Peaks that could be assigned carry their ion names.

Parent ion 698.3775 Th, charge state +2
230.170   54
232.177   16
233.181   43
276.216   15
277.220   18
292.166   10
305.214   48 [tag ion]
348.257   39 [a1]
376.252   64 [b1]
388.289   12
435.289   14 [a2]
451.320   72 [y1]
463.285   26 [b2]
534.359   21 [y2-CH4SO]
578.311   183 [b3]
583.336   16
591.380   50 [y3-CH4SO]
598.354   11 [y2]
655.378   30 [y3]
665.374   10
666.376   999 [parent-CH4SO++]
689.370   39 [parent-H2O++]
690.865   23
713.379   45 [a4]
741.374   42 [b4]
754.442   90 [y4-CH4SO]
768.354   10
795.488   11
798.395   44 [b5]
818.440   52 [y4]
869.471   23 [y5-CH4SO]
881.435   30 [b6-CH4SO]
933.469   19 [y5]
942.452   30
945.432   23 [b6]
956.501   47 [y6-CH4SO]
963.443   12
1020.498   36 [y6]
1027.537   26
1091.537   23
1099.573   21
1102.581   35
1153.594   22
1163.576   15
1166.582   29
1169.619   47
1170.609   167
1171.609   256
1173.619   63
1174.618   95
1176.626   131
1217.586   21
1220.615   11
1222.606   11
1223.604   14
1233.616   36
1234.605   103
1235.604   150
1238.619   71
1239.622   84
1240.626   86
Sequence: [TMTpro]-ASDYGM[Oxidation]K[TMTpro], firm, 99%
Elemental formula: C48[13C]14H100N10[15N]4O19S | Calculated monoisotopic mass: 1394.7361 Da | Error: +3.1 ppm | Explained intensity: 53% | Bonds covered: 6 of 6 | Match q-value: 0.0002 | Organism: Mus musculus | Observed mass: 1394.740 Da

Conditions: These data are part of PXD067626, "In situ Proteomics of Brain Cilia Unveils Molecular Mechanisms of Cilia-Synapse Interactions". The sample was sourced from Mus musculus. Conditions of this sample: extract: streptavidin-enriched biotinylated proteins; fraction: fraction 5. Enzymatic digestion was performed using trypsin. Ions fragmented via HCD.